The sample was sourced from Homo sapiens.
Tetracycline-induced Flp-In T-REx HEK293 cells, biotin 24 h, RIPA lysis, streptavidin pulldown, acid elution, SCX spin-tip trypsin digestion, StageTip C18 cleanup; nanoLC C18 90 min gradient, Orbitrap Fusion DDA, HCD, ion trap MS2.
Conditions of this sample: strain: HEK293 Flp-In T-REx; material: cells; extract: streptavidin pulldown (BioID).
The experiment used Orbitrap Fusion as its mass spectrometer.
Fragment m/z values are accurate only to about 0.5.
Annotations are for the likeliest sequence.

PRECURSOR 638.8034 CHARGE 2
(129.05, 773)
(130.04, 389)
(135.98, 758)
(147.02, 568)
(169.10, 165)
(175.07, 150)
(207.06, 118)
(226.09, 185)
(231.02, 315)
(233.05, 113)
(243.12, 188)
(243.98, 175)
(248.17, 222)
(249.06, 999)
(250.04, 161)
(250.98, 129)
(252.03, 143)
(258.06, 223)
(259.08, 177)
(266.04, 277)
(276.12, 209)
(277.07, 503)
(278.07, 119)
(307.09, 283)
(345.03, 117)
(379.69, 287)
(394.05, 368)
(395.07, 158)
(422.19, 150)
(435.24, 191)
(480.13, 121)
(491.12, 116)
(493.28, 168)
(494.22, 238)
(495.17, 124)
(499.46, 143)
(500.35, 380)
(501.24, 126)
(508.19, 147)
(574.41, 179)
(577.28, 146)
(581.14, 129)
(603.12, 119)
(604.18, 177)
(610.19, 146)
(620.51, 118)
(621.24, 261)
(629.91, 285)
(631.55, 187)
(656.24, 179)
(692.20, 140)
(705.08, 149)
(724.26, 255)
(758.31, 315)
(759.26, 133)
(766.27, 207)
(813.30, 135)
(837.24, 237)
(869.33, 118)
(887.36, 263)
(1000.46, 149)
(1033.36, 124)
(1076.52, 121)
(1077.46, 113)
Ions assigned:
m/z 129.05: y_1-H2O
m/z 147.02: y_1
m/z 249.06: a_2
m/z 277.07: b_2
m/z 307.09: y_2
m/z 379.69: y_6++
m/z 394.05: y_3
m/z 491.12: a_4
m/z 493.28: y_4
m/z 574.41: y_9++
m/z 621.24: y_5
m/z 629.91: precursor-H2O++
m/z 656.24: b_5
m/z 758.31: y_6
m/z 759.26: y_6 isotope
m/z 766.27: b_6-H2O
m/z 869.33: y_7-H2O
m/z 887.36: y_7
m/z 1000.46: y_8
Match: EFLEHQVSC(cam)K
Posterior probability: 0.99
Molecular formula: C55H85N15O18S
Source protein: Cilium assembly protein DZIP1 (DZIP1, Q86YF9)